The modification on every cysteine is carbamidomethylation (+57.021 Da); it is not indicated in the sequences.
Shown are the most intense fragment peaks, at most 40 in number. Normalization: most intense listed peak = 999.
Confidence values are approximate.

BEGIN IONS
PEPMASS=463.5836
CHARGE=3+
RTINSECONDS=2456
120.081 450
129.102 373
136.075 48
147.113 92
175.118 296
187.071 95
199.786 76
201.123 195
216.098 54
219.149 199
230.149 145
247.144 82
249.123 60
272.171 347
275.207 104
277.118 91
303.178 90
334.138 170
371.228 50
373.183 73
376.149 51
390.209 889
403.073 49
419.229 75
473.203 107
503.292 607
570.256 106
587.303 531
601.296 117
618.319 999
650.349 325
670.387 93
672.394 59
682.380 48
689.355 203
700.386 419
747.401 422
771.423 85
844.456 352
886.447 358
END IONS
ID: KLETDLADISQR
Reliability: very strong, 99%
PTMs: none
Monoisotopic mass: 1387.7307 Da
Bonds covered: 8 of 11
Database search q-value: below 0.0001
Peaks accounted for: 175.118 is y1+, 303.178 is y2+, 390.209 is y3+, 503.292 is y4+, 618.319 is y5+, 689.355 is y6+, 371.228 is b3+, 587.303 is b5+, 700.386 is b6+, 771.423 is b7+, 886.447 is b8+, 373.183 is y3-NH3+, 601.296 is y5-NH3+, 682.380 is b6-H2O+, 672.394 is a6+, 187.071 is internal AD, 201.123 is internal IS, 216.098 is internal SQ

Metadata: The sample is from Schistosoma mansoni. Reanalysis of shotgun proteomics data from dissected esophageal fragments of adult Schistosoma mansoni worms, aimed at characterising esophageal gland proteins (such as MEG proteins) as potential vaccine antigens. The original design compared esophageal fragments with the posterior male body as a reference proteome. The protease here was trypsin. Acquired on Q Exactive HF.